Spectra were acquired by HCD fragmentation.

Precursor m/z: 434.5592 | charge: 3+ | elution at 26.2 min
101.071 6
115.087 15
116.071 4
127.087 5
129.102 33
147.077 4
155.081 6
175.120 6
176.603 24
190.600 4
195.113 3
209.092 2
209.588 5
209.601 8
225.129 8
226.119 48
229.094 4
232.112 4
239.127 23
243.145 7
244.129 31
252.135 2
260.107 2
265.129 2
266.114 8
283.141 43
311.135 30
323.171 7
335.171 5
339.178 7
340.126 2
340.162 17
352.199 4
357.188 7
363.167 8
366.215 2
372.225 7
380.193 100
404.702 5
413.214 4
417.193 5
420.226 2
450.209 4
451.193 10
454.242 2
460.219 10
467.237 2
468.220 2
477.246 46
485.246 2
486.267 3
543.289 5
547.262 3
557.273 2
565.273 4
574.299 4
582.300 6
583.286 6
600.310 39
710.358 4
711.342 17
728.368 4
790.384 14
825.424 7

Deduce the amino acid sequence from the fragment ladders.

For the precursor at m/z 434.5592 in charge state 3+, the neutral mass is 1300.656 Da.

y ladder, read from the C-terminal end, beginning with water plus a proton (19.018):
y1 147.077: +128.059 = Q
y2 244.129: +97.052 = P
y3 372.225: +128.096 = K
y4 486.267: +114.042 = N
y5 543.289: +57.022 = G
y6 600.310: +57.021 = G
y7 728.368: +128.058 = Q
y8 825.424: +97.056 = P
What remains between the final y ion and the whole peptide (MH+)? 476.24 = an open gap

b-ion series, N-terminus onward, starting at 1.007 (a proton):
b2 226.119: +225.112 = a gap that may be P + Q (this step gives no order)
b3 283.141: +57.022 = G
b4 380.193: +97.052 = P
b5 477.246: +97.053 = P
b6 574.299: +97.053 = P

Together the steps give [225.112]GPPPQGGNKPQ, with each open stretch written as its mass.

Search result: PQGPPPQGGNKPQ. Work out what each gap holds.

225.112 = PQ (calculated 225.111)
Calculated mass 1300.652 Da; observed 1300.656 Da.

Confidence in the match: 0.99
Fragment assignments: 101.071 = immonium Q | 127.087 = int GP-CO | 147.077 = y(1) | 155.081 = int GP | 195.113 = int PP | 209.092 = b(2)-NH3 | 226.119 = b(2) | 229.094 = int GGN | 243.145 = int NK | 244.129 = y(2) | 252.135 = int GPP | 265.129 = b(3)-H2O | 266.114 = b(3)-NH3 | 283.141 = b(3) | 323.171 = int PPQ | 340.162 = int PQGG | 352.199 = a(4) | 357.188 = int GGNK | 363.167 = b(4)-NH3 | 372.225 = y(3) | 380.193 = b(4) | 404.702 = y(8)-NH3^2 | 413.214 = y(8)^2 | 420.226 = int PPPQ | 460.219 = b(5)-NH3 | 477.246 = b(5) | 486.267 = y(4) | 543.289 = y(5) | 557.273 = b(6)-NH3 | 574.299 = b(6) | 582.300 = int PQGGNK | 583.286 = y(6)-NH3 | 600.310 = y(6) | 711.342 = y(7)-NH3 | 728.368 = y(7) | 825.424 = y(8)